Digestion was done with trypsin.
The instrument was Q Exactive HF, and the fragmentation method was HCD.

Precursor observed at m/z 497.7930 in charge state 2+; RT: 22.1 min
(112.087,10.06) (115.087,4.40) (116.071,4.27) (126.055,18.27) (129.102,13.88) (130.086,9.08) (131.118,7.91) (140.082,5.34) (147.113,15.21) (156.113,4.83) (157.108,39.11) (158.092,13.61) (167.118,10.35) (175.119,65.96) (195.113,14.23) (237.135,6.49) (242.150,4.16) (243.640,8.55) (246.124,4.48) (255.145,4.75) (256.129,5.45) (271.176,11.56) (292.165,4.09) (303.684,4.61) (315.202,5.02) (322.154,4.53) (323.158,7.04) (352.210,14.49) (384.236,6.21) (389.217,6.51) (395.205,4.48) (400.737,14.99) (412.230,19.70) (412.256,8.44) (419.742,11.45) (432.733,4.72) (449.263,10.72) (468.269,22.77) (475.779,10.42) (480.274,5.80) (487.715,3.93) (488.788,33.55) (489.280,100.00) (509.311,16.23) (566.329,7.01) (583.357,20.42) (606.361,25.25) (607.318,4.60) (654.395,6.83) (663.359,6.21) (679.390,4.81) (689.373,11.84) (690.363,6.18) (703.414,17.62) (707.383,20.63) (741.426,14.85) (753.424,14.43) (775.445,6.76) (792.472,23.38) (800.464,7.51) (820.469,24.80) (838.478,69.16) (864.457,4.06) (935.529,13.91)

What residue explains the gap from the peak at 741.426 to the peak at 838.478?
The gap amounts to 97.052; the matching residue is proline (P) at residue mass 97.053.

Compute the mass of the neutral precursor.
Result 993.571 Da; calc: (m/z − 1.00728) × 2.

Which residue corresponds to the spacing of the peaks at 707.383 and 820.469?
That is a gap of 113.086, so it matches leucine or isoleucine (L/I) (residue mass 113.084).

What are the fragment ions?
y1 (175.12) | y5 (583.36) | y6 (654.40) | y7 (741.43) | y8 (838.48) | y8^2 (419.74) | b4 (412.23) | b5^2 (255.15) | b7 (707.38) | b8 (820.47) | y1-H2O (157.11) | y1-NH3 (158.09) | y2-NH3 (271.18) | y5-NH3 (566.33) | b2-NH3 (237.14) | b4-NH3 (395.21) | b7-H2O (689.37) | b7-NH3 (690.36) | a4 (384.24) | a7 (679.39) | a8 (792.47) | precursor-H2O^2 (488.79) | precursor-NH3^2 (489.28) | PP-CO internal (167.12) | PP internal (195.11) | PSA internal (256.13) | R-NH3 immonium (112.09)

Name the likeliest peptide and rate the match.
RPSAPPTLR (0.99)

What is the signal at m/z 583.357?
The ion at m/z 583.357 is y5, corresponding to the last 5 residues (PPTLR), charge 1+.

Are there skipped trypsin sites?
None were missed.